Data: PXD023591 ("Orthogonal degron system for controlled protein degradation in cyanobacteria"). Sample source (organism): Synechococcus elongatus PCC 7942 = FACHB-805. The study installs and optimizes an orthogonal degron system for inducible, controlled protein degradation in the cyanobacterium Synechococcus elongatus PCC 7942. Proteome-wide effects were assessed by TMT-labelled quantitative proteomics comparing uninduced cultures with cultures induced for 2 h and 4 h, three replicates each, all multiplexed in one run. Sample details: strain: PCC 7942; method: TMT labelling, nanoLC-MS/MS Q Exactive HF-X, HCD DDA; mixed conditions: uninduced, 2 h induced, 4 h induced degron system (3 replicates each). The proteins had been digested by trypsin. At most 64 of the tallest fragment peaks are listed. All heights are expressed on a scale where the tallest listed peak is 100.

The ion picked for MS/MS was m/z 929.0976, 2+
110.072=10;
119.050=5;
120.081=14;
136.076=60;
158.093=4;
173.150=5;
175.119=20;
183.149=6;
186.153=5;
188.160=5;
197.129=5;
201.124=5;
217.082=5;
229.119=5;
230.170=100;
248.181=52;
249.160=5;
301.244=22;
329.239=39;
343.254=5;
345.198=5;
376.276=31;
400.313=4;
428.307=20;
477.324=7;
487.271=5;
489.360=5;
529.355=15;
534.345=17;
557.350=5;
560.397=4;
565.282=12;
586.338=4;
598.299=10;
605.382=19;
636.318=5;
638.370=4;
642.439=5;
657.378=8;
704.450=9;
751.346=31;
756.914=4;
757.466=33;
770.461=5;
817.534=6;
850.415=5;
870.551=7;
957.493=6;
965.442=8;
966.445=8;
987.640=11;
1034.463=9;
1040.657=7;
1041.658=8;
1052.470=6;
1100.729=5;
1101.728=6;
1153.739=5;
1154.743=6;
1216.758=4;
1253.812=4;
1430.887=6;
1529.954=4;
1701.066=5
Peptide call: (tmt)-VVTLDIGLLVAGTK(tmt) (near certain)
Molecular formula: C80[13C]8H155N17[15N]2O23 | Theoretical neutral mass: 1856.1752 Da | Error: +2.9 ppm | Matched intensity: 49% | Cleavages seen: 12 of 13 | Observed mass: 1856.181 Da
Ions assigned: 376.276 y(1); 477.324 y(2); 534.345 y(3); 605.382 y(4); 704.450 y(5); 817.534 y(6); 987.640 y(8); 1100.729 y(9); 329.239 b(1); 428.307 b(2); 529.355 b(3); 642.439 b(4); 757.466 b(5); 870.551 b(6); 1040.657 b(8); 1153.739 b(9); 301.244 a(1); 400.313 a(2); 230.170 intact tag; 1041.658 b(8) iso1; 1101.728 y(9) iso1; 1154.743 b(9) iso1